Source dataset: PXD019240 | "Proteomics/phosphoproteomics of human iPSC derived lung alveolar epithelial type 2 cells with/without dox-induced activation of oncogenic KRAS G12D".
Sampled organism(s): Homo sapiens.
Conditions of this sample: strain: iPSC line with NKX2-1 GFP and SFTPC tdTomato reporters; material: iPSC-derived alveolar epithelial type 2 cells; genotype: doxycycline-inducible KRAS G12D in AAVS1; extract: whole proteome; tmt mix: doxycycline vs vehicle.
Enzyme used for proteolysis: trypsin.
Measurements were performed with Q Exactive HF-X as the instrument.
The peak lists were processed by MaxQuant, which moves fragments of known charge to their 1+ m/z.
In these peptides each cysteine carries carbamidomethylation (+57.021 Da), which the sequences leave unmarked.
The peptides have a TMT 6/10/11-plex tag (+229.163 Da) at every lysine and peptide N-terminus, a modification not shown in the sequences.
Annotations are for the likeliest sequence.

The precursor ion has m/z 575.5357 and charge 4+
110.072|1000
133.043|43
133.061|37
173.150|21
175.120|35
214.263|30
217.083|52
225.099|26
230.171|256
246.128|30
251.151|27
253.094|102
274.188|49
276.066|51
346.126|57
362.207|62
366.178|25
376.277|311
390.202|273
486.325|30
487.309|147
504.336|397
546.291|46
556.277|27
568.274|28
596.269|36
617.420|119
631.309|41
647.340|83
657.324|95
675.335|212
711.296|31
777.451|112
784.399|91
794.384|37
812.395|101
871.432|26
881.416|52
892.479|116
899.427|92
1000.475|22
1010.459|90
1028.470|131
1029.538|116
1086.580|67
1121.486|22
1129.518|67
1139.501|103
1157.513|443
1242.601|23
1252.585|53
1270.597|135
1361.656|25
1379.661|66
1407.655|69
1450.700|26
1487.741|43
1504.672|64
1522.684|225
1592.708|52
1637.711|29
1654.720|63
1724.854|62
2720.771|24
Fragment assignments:
376.28	y1
504.34	y2
617.42	y3
777.45	y4
892.48	y5
1029.54	y6
1487.74	y10
390.20	b1
675.34	b4
812.40	b5
899.43	b6
1028.47	b7
1157.51	b8
1270.60	b9
1407.66	b10
1522.68	b11
486.33	y2-H2O
487.31	y2-NH3
556.28	b3-H2O
657.32	b4-H2O
794.38	b5-H2O
881.42	b6-H2O
1010.46	b7-H2O
1139.50	b8-H2O
1252.59	b9-H2O
1504.67	b11-H2O
362.21	a1
546.29	a3
647.34	a4
784.40	a5
871.43	a6
1000.48	a7
1129.52	a8
1242.60	a9
1379.66	a10
217.08	internal SE
225.10	internal HS
251.15	internal LH
253.09	internal HD
276.07	internal DC
346.13	internal SEE
366.18	internal LHD
110.07	immonium H
133.04	immonium C(cam)
230.17	whole tag
Putative IDs:
1) CPSTHSEELHDCIQK	near certain
Modifications: only the fixed ones
Formula: C90[13C]8H157N25[15N]2O32S2
Theoretical neutral mass: 2298.1138 Da
Error: -0.1 ppm
Explained intensity: 89%
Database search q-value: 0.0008
From protein: Glutamate--cysteine ligase regulatory subunit (GCLM, P48507)
Observed mass: 2298.114 Da